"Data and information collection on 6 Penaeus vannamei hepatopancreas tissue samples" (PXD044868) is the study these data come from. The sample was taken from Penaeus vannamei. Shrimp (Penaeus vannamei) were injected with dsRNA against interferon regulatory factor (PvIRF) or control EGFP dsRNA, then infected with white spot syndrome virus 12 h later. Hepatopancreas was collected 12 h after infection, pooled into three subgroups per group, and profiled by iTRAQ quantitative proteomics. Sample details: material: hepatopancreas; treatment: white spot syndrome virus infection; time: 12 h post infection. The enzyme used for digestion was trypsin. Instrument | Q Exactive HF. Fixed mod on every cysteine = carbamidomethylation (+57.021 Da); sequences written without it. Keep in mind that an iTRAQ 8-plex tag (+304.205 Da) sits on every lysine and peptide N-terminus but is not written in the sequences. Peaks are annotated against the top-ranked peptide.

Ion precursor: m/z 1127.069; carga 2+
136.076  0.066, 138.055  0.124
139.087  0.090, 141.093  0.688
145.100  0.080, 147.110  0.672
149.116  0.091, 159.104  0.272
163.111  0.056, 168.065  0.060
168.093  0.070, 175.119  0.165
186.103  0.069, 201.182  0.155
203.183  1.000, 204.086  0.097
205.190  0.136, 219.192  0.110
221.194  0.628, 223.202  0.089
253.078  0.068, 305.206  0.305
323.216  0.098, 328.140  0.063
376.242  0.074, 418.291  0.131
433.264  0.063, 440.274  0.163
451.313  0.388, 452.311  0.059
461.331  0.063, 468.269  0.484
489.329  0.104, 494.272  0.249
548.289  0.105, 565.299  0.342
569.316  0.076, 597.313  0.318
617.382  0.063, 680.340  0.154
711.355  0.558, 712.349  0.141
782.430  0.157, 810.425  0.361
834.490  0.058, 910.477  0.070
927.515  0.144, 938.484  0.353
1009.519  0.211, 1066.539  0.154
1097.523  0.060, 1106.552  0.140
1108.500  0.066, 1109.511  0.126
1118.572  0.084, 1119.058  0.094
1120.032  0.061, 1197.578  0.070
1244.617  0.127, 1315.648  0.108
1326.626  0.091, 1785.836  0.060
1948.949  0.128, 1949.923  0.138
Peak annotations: 451.313 = y1, 927.515 = y5, 1244.617 = y8, 1315.648 = y9, 468.269 = b1, 597.313 = b2, 711.355 = b3, 810.425 = b4, 938.484 = b5, 1009.519 = b6, 1066.539 = b7, 1197.578 = b8, 1326.626 = b9, 910.477 = y5-NH3, 440.274 = a1, 569.316 = a2, 782.430 = a4, 136.076 = imm(Y)
Best match: YENVQAGMESQFNK
ID confidence: high
Elemental formula: C84[13C]14H153N25[15N]2O31S
Calculated monoisotopic mass: 2252.1357 Da
Matched intensity: 33%
Backbone bonds with an ion: 10 of 13
Peptide ends: one end was not made by the enzyme
Stretches of unproven order: S10-N13